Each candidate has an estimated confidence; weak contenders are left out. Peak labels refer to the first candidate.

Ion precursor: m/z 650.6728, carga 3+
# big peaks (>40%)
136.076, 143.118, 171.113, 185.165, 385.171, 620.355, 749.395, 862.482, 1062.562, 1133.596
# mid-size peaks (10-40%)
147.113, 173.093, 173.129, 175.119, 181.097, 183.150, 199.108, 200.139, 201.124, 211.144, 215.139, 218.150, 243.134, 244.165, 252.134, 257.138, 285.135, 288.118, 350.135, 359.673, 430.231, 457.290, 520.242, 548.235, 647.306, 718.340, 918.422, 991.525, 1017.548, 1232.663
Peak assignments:
mz,ion
147.113,y1+ +K
244.165,y2+ +P
457.290,y4+ +GR
620.355,y5+ +Y
749.395,y6+ +E
862.482,y7+ +I
991.525,y8+ +E
1062.562,y9+ +A
1133.596,y10+ +A
1232.663,y11+ +V
171.113,b2+ +AV
718.340,b7+
143.118,a2+
173.093,int(TA)
181.097,int(PT-H2O)
199.108,int(PT)
215.139,int(EI-CO)
243.134,int(EI)
288.118,int(TAD)
350.135,int(ADY)
385.171,int(PTAD)
548.235,int(PTADY)
647.306,int(PTADYV)
136.076,imm. Y
Best hit: AVPTADYVAAEIEYGRPK, probability 99%
Chemical formula: C88H136N22O28; Calculated mass: 1948.9894 Da; Share of listed intensity explained: 71%; Measured neutral mass: 1948.997 Da; Order not fixed by the main ion series: A1-V2, P3-Y7, G15-R16

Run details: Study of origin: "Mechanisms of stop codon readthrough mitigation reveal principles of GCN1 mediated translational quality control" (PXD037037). Species listed for the study: Caenorhabditis elegans and Homo sapiens. The protease used was trypsin. The peptide ions were fragmented by HCD; the mass spectrometer was Q Exactive HF.